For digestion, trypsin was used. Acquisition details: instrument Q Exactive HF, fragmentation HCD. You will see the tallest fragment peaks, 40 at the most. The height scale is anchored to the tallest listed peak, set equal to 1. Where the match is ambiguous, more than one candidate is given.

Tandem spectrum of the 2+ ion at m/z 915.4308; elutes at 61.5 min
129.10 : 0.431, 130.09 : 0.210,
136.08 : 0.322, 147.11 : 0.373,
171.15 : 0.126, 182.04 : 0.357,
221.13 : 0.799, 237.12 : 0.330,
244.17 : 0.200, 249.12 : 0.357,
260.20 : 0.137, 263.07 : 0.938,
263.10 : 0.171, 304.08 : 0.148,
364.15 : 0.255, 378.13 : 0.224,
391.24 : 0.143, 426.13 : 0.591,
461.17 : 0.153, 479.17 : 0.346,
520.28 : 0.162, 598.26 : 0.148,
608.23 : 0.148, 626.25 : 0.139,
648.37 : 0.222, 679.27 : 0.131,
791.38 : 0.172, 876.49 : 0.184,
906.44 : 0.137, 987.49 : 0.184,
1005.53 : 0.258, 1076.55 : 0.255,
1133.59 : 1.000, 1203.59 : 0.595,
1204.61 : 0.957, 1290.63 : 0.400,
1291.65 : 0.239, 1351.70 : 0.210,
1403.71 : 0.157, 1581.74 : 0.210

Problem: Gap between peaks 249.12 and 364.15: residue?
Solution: The separation is 115.03, consistent with aspartate (D) at residue mass 115.03.

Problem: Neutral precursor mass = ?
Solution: A neutral mass of 1828.847 Da follows from (m/z − 1.00728) × 2.

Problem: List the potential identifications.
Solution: TFDDFAGAEIDKEMLK
Confidence: 99%

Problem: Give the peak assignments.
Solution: 129.10 y1-18, 130.09 y1-17, 147.11 y1, 221.13 a2, 249.12 b2, 260.20 y2, 263.10 internal-FD, 364.15 b3, 378.13 internal-FDD, 391.24 y3, 461.17 b4-18, 479.17 b4, 520.28 y4, 608.23 b5-18, 626.25 b5, 648.37 y5, 679.27 b6-18, 791.38 y14^2, 876.49 y7, 1005.53 y8, 1076.55 y9, 1133.59 y10, 1204.61 y11, 1351.70 y12, 1581.74 y14